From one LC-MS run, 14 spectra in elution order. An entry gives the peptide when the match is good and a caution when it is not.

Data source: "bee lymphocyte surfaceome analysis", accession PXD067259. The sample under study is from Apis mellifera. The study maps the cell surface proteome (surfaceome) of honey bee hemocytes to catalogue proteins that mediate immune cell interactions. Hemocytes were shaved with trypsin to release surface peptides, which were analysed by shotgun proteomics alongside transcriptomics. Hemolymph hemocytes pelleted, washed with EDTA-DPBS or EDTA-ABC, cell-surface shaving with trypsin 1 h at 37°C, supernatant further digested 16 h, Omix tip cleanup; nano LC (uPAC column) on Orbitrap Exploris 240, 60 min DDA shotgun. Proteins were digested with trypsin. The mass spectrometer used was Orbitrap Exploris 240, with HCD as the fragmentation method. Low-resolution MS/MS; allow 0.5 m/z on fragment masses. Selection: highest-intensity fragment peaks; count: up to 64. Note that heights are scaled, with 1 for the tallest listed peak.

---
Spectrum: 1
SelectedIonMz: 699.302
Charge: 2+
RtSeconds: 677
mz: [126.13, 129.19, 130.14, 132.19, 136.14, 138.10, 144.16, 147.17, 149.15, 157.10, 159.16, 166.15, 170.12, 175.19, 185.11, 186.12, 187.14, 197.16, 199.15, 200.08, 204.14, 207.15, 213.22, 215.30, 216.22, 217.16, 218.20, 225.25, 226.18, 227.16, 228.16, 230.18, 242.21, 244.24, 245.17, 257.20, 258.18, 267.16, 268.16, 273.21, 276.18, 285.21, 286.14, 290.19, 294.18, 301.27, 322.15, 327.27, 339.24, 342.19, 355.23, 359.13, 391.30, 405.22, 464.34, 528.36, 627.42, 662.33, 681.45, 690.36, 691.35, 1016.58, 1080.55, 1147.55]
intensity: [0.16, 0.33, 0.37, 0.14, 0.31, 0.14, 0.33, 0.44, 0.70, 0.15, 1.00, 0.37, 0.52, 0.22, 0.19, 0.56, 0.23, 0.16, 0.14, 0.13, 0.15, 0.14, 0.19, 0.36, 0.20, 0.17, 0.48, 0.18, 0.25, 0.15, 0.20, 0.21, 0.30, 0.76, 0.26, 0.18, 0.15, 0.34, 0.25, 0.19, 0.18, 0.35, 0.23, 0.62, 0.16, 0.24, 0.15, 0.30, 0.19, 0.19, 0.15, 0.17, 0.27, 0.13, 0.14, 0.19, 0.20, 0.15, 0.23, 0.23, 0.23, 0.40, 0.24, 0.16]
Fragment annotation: 129.19 y1-H2O | 136.14 immonium Y | 147.17 y1 | 226.18 y2-H2O | 244.24 y2 | 290.19 a2 | 391.30 y3 | 405.22 b3 | 464.34 a4 | 528.36 y4 | 1080.55 y9
Peptide call: WMSSSQYHM[Oxidation]PK
Confidence: 99%
Protein match: Hexamerin 70c (Hex70c, A0A8U1C2Y4)
Residues: 244-254
Observed mass: 1396.589 Da

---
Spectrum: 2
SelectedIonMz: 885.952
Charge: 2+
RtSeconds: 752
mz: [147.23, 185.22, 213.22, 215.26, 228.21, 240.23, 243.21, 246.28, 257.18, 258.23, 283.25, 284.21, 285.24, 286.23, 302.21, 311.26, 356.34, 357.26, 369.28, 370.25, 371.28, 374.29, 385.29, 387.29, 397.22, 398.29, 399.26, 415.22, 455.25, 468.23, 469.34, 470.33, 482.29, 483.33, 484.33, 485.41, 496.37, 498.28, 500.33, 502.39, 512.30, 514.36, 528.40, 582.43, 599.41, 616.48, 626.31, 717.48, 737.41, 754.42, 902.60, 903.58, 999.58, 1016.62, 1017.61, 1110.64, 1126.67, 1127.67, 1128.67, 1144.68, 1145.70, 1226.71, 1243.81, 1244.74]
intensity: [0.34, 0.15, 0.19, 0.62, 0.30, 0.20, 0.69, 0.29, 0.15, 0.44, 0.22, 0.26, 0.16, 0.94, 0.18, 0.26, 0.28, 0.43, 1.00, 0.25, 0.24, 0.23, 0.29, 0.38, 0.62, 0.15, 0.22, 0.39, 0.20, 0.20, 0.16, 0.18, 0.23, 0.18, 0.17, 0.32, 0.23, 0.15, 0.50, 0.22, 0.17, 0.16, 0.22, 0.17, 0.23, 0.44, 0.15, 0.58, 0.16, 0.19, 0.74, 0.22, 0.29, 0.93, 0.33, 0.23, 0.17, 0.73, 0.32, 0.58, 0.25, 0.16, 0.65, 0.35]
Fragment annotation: 147.23 y1 | 215.26 a2 | 228.21 y2-H2O | 243.21 b2 | 246.28 y2 | 356.34 y3-H2O | 374.29 y3 | 387.29 a4 | 397.22 b4-H2O | 415.22 b4 | 485.41 y4-NH3 | 502.39 y4 | 528.40 b5 | 599.41 a6 or y5-NH3 | 616.48 y5 | 717.48 y6 | 737.41 b7-H2O | 902.60 y8 | 903.58 y8 isotope | 999.58 y9-NH3 | 1016.62 y9 | 1017.61 y9 isotope | 1126.67 y10-H2O | 1144.68 y10 | 1145.70 y10 isotope | 1226.71 y11-NH3 | 1243.81 y11 | 1244.74 y11 isotope
Peptide call: LEN[Deamidated]GIVQNGQTNQQVK
Confidence: 90%
Protein match: Glutamic acid-rich protein-like (LOC113218556, A0A7M7MK91)
Residues: 40-55
Observed mass: 1769.889 Da

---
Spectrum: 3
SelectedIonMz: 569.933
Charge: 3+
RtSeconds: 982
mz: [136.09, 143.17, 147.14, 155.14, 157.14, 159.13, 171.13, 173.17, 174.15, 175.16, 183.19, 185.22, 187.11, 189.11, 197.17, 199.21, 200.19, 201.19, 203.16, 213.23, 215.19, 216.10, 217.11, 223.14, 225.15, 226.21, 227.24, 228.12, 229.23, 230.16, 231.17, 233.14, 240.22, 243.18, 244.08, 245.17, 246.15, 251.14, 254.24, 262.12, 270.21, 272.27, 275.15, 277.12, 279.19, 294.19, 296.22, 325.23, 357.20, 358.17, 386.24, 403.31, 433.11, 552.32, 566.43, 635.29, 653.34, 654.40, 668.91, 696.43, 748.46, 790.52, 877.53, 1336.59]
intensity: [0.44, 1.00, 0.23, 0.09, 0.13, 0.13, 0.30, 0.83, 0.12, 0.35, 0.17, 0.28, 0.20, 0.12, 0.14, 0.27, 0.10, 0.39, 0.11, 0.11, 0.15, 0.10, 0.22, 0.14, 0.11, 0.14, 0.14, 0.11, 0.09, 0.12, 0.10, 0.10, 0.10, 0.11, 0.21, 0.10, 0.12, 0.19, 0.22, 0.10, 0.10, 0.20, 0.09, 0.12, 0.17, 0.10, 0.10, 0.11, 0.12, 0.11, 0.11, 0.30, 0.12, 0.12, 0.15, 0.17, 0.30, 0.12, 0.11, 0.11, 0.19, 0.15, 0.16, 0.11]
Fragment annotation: 136.09 immonium Y | 143.17 a2 | 157.14 y1-H2O | 171.13 b2 | 175.16 y1 | 254.24 b3-H2O | 272.27 b3 | 386.24 y3-NH3 | 403.31 y3 | 566.43 y4 | 653.34 y5 | 654.40 y5 isotope | 668.91 y11++ | 790.52 y6 | 877.53 y7 | 1336.59 y11
Peptide call: GITVSENESHSYPMR as its M+1 isotope
Confidence: 99%
Protein match: Larval-specific very high density lipoprotein precursor (726182, A0A7M6UWP8)
Residues: 1431-1445
Observed mass: 1706.777 Da (M+1 peak)

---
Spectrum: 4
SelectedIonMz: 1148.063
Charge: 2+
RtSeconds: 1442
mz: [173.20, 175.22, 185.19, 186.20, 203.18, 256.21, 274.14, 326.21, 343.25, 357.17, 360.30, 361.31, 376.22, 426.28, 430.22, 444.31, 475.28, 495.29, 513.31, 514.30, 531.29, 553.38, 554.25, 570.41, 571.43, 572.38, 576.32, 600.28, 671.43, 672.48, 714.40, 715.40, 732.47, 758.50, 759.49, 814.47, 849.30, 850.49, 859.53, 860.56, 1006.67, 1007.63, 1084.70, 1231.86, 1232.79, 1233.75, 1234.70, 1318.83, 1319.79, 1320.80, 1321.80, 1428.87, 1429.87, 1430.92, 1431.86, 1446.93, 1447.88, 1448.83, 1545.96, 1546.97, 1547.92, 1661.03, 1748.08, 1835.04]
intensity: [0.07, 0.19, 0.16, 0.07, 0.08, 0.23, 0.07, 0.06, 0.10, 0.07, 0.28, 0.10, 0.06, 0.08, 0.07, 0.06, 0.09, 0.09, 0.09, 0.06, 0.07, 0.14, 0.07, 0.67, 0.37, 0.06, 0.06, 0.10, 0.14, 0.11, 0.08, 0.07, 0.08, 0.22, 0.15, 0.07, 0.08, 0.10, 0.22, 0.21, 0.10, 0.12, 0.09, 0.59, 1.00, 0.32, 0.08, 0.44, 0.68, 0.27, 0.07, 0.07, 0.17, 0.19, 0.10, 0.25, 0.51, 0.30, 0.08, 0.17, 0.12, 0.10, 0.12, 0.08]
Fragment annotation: 175.22 y1 or a2 | 185.19 b2-H2O | 203.18 b2 | 256.21 b3-H2O | 274.14 b3 | 343.25 y3-NH3 | 357.17 b4-H2O | 360.30 y3 | 361.31 y3 isotope | 444.31 b5-H2O | 531.29 b6-H2O | 553.38 y5-NH3 | 554.25 y5-NH3 isotope | 570.41 y5 | 671.43 y6 | 732.47 b8-H2O | 758.50 y7 | 859.53 y8 | 1006.67 y9 | 1231.86 y11 | 1318.83 y12 | 1428.87 y13-H2O | 1429.87 y13-NH3 | 1446.93 y13 | 1545.96 y14
Peptide call: TTATSSSNVQSPQFTSTPIGQR
Confidence: 99%
Protein match: Lamin-C isoform X1 (LOC413222, A0A7M7IPV2)
Residues: 9-30
Observed mass: 2294.111 Da

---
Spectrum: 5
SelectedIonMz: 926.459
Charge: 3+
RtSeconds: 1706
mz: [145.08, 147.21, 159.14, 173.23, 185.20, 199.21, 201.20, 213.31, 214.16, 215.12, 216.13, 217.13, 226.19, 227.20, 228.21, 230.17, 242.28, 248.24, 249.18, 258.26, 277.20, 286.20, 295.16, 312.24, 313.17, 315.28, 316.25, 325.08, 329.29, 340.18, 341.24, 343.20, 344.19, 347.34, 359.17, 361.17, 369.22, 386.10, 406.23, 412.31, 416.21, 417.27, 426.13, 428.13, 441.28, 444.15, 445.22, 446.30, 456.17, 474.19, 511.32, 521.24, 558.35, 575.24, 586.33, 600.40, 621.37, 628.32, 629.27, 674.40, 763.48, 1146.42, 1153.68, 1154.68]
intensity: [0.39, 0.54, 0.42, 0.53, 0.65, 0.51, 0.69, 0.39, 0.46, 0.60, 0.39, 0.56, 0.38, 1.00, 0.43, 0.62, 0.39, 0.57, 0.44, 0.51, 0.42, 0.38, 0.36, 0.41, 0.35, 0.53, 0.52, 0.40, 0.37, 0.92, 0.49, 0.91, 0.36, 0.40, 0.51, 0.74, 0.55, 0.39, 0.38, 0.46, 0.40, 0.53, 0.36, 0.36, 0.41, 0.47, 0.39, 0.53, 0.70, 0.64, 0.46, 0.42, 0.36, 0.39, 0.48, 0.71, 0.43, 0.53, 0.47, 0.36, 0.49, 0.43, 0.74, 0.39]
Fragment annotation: 145.08 b2 | 147.21 y1 | 248.24 y2 | 347.34 y3 | 361.17 b4 | 474.19 b5 | 763.48 y7 | 1153.68 y11 | 1154.68 y11 isotope
Peptide call: SGSEITAATNSTTTTTVTTSTTSIDVTK as its M+1 isotope
Confidence: 90%
Protein match: Uncharacterized protein (408347, A0A7M7R2M2)
Residues: 506-533
Observed mass: 2776.355 Da (M+1 peak)

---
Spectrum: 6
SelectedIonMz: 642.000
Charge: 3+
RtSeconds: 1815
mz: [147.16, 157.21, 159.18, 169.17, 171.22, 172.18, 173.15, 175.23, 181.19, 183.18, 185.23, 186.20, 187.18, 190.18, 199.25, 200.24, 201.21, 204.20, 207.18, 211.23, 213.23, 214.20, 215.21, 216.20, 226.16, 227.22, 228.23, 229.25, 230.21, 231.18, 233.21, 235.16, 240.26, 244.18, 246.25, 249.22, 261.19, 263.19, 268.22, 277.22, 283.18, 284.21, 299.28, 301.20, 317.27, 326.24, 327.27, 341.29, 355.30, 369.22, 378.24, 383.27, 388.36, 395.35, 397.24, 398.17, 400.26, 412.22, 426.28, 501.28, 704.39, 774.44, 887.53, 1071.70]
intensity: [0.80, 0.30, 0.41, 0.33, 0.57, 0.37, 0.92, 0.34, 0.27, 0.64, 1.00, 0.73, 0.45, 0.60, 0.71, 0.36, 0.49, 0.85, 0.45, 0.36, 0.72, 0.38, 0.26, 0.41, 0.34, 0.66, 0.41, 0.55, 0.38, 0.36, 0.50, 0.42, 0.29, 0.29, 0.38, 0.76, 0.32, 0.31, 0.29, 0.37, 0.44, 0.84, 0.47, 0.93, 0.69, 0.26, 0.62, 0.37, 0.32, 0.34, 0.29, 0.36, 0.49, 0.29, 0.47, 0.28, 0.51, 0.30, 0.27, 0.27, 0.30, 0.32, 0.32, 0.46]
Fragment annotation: 147.16 y1 | 173.15 b2 | 204.20 y2 | 283.18 b3-H2O | 299.28 y3-H2O | 301.20 b3 | 317.27 y3 | 388.36 y4 | 400.26 b4 | 501.28 y5
Peptide call: DGQVVEQGTHEELLALGK as its M+1 isotope
Confidence: 90%
Protein match: ABC-type xenobiotic transporter (551167, A0A7M7GX13)
Residues: 668-685
Observed mass: 1922.978 Da (M+1 peak)

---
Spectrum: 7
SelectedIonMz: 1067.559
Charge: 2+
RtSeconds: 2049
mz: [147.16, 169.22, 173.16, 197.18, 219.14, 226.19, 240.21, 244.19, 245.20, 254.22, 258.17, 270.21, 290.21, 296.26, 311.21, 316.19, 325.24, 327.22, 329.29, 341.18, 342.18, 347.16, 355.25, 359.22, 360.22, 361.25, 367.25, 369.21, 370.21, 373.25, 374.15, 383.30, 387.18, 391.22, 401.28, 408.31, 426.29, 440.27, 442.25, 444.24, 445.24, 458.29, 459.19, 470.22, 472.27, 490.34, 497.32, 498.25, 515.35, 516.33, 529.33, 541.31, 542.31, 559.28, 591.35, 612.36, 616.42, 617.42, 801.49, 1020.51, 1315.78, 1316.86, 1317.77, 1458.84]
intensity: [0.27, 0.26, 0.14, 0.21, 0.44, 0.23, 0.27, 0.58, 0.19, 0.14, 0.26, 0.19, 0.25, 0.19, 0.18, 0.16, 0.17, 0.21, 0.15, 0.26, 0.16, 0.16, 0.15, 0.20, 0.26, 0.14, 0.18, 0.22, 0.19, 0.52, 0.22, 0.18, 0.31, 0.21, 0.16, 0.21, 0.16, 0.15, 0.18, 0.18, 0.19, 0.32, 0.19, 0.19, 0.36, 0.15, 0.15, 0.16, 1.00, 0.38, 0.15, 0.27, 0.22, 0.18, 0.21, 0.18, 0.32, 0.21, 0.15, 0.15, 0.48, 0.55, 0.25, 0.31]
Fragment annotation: 147.16 y1 | 219.14 b2 | 258.17 y2-H2O | 290.21 b3 | 329.29 y3-H2O | 347.16 y3 | 373.25 b4-H2O | 391.22 b4 | 401.28 y4-NH3 | 472.27 b5-H2O | 490.34 b5 | 497.32 y5-H2O | 498.25 y5-NH3 | 515.35 y5 | 516.33 y5 isotope | 559.28 b6-H2O | 616.42 y6 | 1020.51 y10 | 1315.78 y13
Peptide call: FAATVSVAAPVVSSTETPAAEK as its M+1 isotope
Confidence: 90%
Protein match: 60S acidic ribosomal protein P0 (LOC550711, A0A7M7R7K5)
Residues: 275-296
Observed mass: 2133.103 Da (M+1 peak)

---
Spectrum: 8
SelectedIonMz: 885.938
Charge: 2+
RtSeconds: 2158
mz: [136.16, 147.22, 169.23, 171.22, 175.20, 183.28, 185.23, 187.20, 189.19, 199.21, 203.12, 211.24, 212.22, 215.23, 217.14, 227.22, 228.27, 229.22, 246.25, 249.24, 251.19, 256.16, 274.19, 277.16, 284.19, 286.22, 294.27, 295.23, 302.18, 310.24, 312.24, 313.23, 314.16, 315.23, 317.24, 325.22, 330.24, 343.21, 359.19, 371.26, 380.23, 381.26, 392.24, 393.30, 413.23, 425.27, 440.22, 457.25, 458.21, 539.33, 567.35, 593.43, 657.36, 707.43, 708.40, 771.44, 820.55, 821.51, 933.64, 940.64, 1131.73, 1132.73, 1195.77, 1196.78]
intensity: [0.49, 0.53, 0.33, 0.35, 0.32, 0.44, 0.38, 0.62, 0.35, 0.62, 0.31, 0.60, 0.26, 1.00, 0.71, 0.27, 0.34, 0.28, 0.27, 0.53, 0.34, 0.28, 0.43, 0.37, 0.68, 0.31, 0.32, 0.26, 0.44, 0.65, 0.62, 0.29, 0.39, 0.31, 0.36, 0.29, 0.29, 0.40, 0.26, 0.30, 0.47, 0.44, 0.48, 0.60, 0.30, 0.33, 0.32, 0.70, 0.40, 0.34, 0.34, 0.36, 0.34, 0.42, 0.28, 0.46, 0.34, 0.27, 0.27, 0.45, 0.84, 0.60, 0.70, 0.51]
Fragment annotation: 136.16 immonium Y | 147.22 y1 | 187.20 a2 | 215.23 b2 | 274.19 a3 | 284.19 b3-H2O | 302.18 b3 | 310.24 y2 | 413.23 b4-H2O | 457.25 y3 | 657.36 y5 | 771.44 y6 | 1195.77 y10 | 1196.78 y10 isotope
Peptide call: VDSEGSPTLLNSLM[Oxidation]YK as its M+1 isotope
Confidence: 99%
Protein match: dolichyl-diphosphooligosaccharide--protein glycotransferase (STT3B, A0A7M6UPZ2)
Residues: 678-693
Observed mass: 1769.861 Da (M+1 peak)

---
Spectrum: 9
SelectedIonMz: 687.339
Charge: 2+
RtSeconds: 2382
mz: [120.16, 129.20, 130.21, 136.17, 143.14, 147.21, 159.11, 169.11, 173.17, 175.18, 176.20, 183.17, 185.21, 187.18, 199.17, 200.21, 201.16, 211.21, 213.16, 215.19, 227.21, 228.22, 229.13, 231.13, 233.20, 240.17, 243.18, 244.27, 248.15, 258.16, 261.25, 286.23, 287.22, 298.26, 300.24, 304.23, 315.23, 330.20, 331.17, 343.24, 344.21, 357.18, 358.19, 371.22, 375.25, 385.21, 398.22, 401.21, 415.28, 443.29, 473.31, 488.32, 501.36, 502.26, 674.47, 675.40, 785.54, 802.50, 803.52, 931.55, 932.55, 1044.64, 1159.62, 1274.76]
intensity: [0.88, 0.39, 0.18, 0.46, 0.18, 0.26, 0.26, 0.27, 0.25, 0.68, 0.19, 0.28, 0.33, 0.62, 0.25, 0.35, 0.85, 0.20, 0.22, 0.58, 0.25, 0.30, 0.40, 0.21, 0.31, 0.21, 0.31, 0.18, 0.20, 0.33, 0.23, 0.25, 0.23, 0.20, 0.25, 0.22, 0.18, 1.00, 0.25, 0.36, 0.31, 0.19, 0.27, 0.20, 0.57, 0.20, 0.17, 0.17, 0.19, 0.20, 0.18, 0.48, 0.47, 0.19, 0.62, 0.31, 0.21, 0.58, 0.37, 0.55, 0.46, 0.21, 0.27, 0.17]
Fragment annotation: 159.11 immonium W | 175.18 y1 | 187.18 a2 | 215.19 b2 | 286.23 y2-H2O | 304.23 y2 | 330.20 b3 | 357.18 y3-H2O | 358.19 y3-NH3 | 375.25 y3 | 415.28 a4 | 443.29 b4 | 488.32 y4 | 674.47 y5 | 675.40 y5 isotope | 785.54 y6-NH3 | 802.50 y6 | 803.52 y6 isotope | 931.55 y7 | 1044.64 y8 | 1159.62 y9 | 1274.76 y10
Peptide call: VDDLEQWIAER
Confidence: 99%
Observed mass: 1372.663 Da

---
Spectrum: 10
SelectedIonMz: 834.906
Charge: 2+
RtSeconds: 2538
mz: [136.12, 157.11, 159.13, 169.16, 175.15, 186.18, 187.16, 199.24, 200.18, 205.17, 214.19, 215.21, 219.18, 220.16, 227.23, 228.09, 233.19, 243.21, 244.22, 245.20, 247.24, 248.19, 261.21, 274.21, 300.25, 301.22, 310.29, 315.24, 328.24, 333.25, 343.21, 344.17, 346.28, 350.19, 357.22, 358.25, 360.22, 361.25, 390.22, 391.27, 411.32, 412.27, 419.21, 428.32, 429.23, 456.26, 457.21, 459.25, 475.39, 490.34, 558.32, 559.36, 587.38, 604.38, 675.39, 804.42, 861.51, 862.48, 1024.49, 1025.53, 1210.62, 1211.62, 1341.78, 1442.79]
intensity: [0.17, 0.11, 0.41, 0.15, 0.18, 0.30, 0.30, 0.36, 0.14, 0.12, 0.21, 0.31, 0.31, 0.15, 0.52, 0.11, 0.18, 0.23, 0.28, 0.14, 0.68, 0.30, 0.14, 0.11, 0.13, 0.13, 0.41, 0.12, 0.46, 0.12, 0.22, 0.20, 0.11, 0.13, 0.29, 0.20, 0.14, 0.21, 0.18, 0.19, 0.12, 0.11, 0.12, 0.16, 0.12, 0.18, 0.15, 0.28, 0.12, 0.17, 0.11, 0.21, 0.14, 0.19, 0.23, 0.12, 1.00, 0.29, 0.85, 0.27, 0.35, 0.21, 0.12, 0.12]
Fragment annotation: 157.11 y1-H2O | 159.13 immonium W | 175.15 y1 | 199.24 a2 | 227.23 b2 | 274.21 y2 | 300.25 a3 | 310.29 b3-H2O | 328.24 b3 | 459.25 y4 | 475.39 b4 | 675.39 y6 | 804.42 y7 | 861.51 y8 | 862.48 y8 isotope | 1210.62 b10 | 1211.62 b10 isotope | 1341.78 y11 | 1442.79 y12
Peptide call: LLTM[Oxidation]WFGESEANVR
Confidence: 95%
Protein match: vesicle-fusing ATPase (409377, A0A7M7GVC8)
Residues: 544-557
Observed mass: 1667.797 Da

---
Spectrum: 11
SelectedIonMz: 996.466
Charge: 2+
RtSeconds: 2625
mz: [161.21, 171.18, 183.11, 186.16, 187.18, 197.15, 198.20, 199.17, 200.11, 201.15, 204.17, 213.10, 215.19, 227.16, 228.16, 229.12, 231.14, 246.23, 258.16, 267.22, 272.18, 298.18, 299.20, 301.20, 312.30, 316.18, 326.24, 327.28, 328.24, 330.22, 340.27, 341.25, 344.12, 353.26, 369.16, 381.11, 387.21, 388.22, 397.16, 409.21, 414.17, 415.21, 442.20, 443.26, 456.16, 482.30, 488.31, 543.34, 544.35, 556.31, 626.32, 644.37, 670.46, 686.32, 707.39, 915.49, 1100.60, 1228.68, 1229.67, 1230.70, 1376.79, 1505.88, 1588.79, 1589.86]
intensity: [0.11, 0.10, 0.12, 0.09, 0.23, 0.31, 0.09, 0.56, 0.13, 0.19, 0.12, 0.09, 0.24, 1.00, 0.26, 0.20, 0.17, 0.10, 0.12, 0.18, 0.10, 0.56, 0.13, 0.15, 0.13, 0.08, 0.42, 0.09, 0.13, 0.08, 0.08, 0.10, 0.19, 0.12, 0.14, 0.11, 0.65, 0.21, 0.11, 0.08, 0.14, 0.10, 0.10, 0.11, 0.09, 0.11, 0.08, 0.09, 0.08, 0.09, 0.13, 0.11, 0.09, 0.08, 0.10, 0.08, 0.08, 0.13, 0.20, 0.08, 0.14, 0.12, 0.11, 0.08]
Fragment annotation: 161.21 y2 | 187.18 a2 | 197.15 b2-H2O | 215.19 b2 | 272.18 y3-H2O | 316.18 a3 | 326.24 b3-H2O | 344.12 b3 | 369.16 y4-H2O | 387.21 y4 | 388.22 y4 isotope | 443.26 b4 | 488.31 y5 | 686.32 b6 | 1228.68 b10 | 1588.79 b13-NH3 | 1589.86 b13-NH3 isotope
Peptide call: LTEVENLYHEFETPEAA
Confidence: 99%
Protein match: Nucleolar protein 58 (413935, A0A7M7GVE0)
Residues: 22-38
Observed mass: 1990.917 Da

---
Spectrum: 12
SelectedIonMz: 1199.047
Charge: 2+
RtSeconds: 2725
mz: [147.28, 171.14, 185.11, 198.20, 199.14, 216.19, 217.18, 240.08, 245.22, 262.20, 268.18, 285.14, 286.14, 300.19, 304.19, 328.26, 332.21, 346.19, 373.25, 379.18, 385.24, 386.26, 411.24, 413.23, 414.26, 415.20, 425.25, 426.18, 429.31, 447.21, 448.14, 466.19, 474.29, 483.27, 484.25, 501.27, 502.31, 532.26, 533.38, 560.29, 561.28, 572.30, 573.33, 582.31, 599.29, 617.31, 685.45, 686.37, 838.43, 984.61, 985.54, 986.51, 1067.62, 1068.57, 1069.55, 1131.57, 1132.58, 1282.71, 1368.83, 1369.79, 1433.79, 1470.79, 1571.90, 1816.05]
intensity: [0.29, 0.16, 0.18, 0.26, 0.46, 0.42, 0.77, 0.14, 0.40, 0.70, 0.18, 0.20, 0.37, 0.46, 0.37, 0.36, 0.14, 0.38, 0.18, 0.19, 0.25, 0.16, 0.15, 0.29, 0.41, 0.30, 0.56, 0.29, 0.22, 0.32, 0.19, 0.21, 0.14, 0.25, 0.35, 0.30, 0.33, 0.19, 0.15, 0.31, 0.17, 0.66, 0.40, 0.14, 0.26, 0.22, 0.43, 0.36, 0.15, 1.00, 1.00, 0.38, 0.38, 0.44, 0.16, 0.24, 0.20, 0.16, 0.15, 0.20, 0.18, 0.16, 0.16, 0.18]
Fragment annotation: 147.28 y1 | 198.20 b2-H2O | 199.14 b2-NH3 | 216.19 b2 | 245.22 y2-NH3 | 262.20 y2 | 285.14 b3-H2O | 286.14 b3-NH3 | 414.26 b4-H2O | 425.25 y3 | 501.27 b5-H2O | 502.31 b5-NH3 | 572.30 y4 | 599.29 b6-NH3 | 685.45 y5 | 984.61 y8 | 1131.57 y9 | 1132.58 y9 isotope
Peptide call: QSSESPFTTSTIM[Oxidation]PSDIFYDK
Confidence: 90%
Protein match: Hexamerin 70c (Hex70c, A0A8U1C2Y4)
Residues: 562-582
Observed mass: 2396.079 Da

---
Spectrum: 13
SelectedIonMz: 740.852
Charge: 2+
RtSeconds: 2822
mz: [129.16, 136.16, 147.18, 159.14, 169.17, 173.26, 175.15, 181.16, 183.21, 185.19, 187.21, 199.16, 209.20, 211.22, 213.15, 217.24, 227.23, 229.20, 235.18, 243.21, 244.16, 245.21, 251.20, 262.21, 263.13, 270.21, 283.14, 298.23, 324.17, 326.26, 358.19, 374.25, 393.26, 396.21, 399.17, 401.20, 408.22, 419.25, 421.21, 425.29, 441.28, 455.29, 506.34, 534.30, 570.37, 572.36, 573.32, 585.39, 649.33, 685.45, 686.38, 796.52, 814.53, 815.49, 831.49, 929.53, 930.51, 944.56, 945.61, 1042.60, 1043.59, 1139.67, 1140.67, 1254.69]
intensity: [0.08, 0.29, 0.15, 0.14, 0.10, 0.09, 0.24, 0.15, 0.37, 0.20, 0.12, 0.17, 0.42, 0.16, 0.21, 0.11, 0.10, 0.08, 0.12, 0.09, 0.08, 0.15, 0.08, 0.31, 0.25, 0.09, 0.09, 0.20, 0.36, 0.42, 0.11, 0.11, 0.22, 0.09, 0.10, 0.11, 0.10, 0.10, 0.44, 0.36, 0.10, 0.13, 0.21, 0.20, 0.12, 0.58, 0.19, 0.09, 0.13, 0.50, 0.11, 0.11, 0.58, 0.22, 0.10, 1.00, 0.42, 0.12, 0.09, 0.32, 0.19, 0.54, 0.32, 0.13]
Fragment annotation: 136.16 immonium Y | 175.15 y1 | 199.16 a2 | 209.20 b2-H2O | 227.23 b2 | 245.21 y2-NH3 | 262.21 y2 | 324.17 b3-H2O | 408.22 y3-NH3 | 421.21 b4-H2O | 425.29 y3 | 534.30 b5-H2O | 570.37 y9++ | 572.36 y4 | 573.32 y4 isotope | 649.33 b6-H2O | 685.45 y5 | 686.38 y5 isotope | 796.52 y6-H2O or b7 | 814.53 y6 | 815.49 y6 isotope | 929.53 y7 | 930.51 y7 isotope | 1042.60 y8 | 1043.59 y8 isotope | 1139.67 y9 | 1140.67 y9 isotope | 1254.69 y10
Peptide call: EPDPLDELFYSR
Confidence: 99%
Protein match: Laminin subunit gamma-1 (LOC409474, A0A7M7MQZ9)
Residues: 23-34
Observed mass: 1479.689 Da

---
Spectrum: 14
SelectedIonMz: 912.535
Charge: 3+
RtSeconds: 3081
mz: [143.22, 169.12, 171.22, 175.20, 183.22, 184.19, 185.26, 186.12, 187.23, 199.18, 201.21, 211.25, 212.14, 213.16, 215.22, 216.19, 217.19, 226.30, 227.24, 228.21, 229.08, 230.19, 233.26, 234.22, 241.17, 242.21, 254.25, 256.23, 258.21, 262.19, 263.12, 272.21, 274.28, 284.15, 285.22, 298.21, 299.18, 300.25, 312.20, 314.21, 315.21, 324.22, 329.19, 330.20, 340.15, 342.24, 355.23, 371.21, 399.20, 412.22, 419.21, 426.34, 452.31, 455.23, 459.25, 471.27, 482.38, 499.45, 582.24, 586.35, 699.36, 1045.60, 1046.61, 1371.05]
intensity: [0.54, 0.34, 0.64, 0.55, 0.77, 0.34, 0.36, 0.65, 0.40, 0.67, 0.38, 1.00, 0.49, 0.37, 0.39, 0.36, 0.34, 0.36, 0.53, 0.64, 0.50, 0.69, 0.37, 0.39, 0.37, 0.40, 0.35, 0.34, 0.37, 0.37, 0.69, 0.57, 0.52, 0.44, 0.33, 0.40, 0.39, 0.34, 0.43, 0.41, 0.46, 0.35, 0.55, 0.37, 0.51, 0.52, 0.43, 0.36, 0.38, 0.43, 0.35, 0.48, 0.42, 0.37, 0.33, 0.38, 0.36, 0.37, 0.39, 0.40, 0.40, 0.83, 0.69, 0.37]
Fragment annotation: 143.22 a2 | 171.22 b2 | 234.22 y2 | 256.23 a3 | 284.15 b3 | 1045.60 y9 | 1046.61 y9 isotope
Peptide call: GILNTQGLAQELKPLLPLFNNIISK as its M+1 isotope
Confidence: 65%
Runners-up: none of these - 35%
Observed mass: 2734.583 Da (M+1 peak)